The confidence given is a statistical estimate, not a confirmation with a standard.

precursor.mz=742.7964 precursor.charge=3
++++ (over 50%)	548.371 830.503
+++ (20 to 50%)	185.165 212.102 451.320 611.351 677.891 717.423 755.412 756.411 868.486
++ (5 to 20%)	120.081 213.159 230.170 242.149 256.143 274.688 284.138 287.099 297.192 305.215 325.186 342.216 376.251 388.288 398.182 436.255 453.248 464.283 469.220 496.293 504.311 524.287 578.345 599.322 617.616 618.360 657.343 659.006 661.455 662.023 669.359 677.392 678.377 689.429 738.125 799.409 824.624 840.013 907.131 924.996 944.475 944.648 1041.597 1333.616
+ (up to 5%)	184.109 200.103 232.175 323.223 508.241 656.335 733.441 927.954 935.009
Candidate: [TMTpro]-AQGGVLPNIQAVLLPK[TMTpro] (confidence 99%)
Formula: C90[13C]14H178N22[15N]4O26 | Calculated mass: 2225.3757 Da | Share of listed intensity explained: 40% | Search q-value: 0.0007 | Measured neutral mass: 2225.367 Da | Order not shown by the fragments: P7-N8, I9-Q10, A11-L13
Fragment annotation: y1 451.32, y2 548.37, y2++ 274.69, y3 661.46, y6 944.65, b1 376.25, b2 504.31, b4 618.36, b5 717.42, b6 830.50, b8 1041.60, a5 689.43, internal-LPN 325.19, internal-PNIQ 453.25, whole tag 305.22

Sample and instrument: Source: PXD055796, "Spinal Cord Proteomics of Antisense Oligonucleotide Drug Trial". This sample is of Homo sapiens origin. Sample details: run type: fraction series; material: spinal cord tissue; extract: high-pH reversed-phase peptide fraction; fraction: 43. Protease used: trypsin. Recorded with HCD fragmentation (instrument: Orbitrap Astral).